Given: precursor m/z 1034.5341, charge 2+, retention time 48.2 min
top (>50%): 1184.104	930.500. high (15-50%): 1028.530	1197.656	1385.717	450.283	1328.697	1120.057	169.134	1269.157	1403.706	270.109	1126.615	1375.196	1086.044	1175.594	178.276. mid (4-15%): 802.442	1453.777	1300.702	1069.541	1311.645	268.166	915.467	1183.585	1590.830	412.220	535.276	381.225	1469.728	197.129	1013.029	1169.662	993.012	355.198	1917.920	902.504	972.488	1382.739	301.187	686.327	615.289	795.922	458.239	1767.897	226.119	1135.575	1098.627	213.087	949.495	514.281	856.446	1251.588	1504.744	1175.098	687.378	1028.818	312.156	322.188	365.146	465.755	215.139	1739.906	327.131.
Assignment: (carb)-GTYIHALDNGLFTLGAPHK
Probability correct: 0.25
Observed mass: 2067.054 Da
Assignments:
381.23 y3
1382.74 y13
1453.78 y14
1590.83 y15
795.92 y15^2+
365.15 b3
615.29 b5
686.33 b6

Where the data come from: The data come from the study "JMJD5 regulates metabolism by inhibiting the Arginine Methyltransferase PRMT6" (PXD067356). Species listed for the study: Homo sapiens and Mus musculus. Conditions of this sample: genotype: JMJD5 catalytically dead mutant. Digest: trypsin. Acquired on Orbitrap Fusion Lumos with HCD.